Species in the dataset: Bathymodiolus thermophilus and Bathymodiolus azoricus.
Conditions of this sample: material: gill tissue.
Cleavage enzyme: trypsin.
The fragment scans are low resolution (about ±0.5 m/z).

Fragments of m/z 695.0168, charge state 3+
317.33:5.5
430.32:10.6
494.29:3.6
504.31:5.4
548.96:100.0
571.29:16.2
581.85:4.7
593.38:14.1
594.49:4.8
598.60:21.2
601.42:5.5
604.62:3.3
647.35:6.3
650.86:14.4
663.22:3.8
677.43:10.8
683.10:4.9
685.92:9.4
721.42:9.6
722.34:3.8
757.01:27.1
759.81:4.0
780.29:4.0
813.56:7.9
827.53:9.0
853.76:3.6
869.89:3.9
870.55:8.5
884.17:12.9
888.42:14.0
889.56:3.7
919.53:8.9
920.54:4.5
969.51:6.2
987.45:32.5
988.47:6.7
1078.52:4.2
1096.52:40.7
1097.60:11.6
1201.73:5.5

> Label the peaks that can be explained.
317.33: y3 | 430.32: y4 | 593.38: y5 | 721.42: y6 | 1096.52: y9 | 548.96: y9^2+ | 598.60: y10^2+ | 757.01: y13^2+ | 813.56: y14^2+ | 869.89: y15^2+ | 571.29: b6 | 888.42: b9 | 987.45: b10 | 494.29: b10^2+ | 827.53: b15^2+ | 884.17: b16^2+ | 919.53: b17^2+ | 1078.52: y9-H2O | 969.51: b10-H2O | 594.49: y5 isotope | 722.34: y6 isotope | 889.56: b9 isotope | 988.47: b10 isotope | 1097.60: y9 isotope

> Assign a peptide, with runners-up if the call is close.
1) SAADLISTEVPDYQYLAAR	99%